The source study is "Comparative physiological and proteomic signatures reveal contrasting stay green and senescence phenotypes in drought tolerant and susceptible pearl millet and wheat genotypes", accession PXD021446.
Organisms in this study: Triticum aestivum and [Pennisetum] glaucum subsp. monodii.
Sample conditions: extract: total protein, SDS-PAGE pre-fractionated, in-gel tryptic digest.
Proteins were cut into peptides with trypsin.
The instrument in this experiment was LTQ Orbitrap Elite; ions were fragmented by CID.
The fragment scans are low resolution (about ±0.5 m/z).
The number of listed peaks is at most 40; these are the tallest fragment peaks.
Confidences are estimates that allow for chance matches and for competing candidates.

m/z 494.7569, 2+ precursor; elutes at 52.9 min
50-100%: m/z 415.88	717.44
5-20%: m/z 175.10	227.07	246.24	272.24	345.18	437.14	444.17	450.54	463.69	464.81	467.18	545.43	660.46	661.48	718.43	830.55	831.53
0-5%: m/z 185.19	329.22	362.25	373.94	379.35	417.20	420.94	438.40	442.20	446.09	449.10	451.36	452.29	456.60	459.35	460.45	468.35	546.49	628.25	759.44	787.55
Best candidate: SAIGDEAVAR - near certain, 99%
Modifications: none
Elemental formula: C40H69N13O16
Precursor mass error: +0.7 ppm
Intensity explained: 66%
Neutral mass: 987.499 Da
Order taken from the database: S1-A2, E6-A7
Annotated peaks: [(175.10, "y1"), (246.24, "y2"), (345.18, "y3"), (660.46, "y6"), (717.44, "y7"), (830.55, "y8"), (415.88, "y8^2"), (272.24, "b3"), (329.22, "b4"), (444.17, "b5"), (661.48, "y6+i"), (718.43, "y7+i"), (831.53, "y8+i")]